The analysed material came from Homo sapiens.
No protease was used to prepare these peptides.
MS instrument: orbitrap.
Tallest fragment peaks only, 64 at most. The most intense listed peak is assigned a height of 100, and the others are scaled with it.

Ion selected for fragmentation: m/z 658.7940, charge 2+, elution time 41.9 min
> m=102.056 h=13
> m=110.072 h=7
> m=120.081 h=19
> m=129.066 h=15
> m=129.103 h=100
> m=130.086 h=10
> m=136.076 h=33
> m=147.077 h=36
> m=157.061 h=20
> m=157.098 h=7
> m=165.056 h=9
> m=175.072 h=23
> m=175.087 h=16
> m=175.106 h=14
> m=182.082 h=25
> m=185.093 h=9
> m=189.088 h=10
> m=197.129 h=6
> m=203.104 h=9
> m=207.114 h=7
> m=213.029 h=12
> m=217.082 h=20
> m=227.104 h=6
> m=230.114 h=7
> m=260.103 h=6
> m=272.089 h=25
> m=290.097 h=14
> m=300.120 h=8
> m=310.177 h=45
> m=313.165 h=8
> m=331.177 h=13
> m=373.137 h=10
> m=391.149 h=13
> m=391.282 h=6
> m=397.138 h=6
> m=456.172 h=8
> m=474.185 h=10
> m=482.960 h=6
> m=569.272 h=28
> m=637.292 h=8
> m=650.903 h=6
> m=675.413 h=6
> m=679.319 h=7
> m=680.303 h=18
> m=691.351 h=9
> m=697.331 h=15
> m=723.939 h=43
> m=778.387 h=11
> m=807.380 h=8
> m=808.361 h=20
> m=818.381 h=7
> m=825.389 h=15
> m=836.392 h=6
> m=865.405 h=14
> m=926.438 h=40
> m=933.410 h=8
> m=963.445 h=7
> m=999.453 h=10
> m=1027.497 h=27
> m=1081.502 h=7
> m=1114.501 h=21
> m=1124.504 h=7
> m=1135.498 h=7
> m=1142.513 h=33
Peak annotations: 136.076 immonium Y, 175.106 a2, 182.082 y1, 185.093 b2-H2O, 203.104 b2, 300.120 b3-H2O, 637.292 b5, 818.381 b7-NH3, 836.392 y7, 963.445 b8, 999.453 y8, 1114.501 y9, 1135.498 b10
Peptide call: TTDYRTPQGDY
How sure: 0.99
Close rivals: nothing close
Mods: none | Molecular formula: C56H81N15O22 | Calculated monoisotopic mass: 1315.5681 Da | Bond coverage: 6 of 10 | Protein's organism: Homo sapiens | Neutral mass: 1315.573 Da | Order not shown by the fragments: T6-Q8, G9-D10